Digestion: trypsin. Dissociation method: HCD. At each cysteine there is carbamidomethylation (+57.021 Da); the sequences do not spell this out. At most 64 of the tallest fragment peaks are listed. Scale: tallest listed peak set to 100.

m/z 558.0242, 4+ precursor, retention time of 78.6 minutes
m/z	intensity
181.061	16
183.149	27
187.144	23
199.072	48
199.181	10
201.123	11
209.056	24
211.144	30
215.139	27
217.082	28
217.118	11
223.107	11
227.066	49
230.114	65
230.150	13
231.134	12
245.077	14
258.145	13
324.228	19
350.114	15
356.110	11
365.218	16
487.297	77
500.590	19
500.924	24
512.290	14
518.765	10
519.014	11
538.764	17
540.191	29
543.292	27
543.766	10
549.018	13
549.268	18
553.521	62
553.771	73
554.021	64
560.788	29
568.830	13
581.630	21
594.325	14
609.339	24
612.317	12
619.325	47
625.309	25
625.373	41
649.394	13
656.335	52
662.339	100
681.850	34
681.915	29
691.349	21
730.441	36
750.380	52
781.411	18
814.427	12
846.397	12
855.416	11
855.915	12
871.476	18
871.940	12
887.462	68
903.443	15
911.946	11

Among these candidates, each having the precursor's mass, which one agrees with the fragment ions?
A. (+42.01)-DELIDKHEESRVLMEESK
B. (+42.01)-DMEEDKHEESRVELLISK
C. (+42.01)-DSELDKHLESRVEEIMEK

Which one? C, (+42.01)-DSELDKHLESRVEEIMEK.

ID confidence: 99%
Fragment matches: 217.082 a2; 227.066 b2-18; 245.077 b2; 258.145 y2-18; 356.110 b3-18; 500.590 y12^3; 500.924 y12^3 13C; 518.765 y17^4; 519.014 y17^4 13C; 543.292 y13^3; 553.521 prec-18^4; 553.771 prec-17^4; 554.021 prec-17^4 13C; 560.788 y9^2; 581.630 y14^3; 619.325 y15^3; 625.309 y10^2; 662.339 y16^3; 681.850 y11^2; 691.349 y17^3; 750.380 y12^2; 814.427 y13^2; 846.397 b14-18^2; 871.940 y14^2; 911.946 b15^2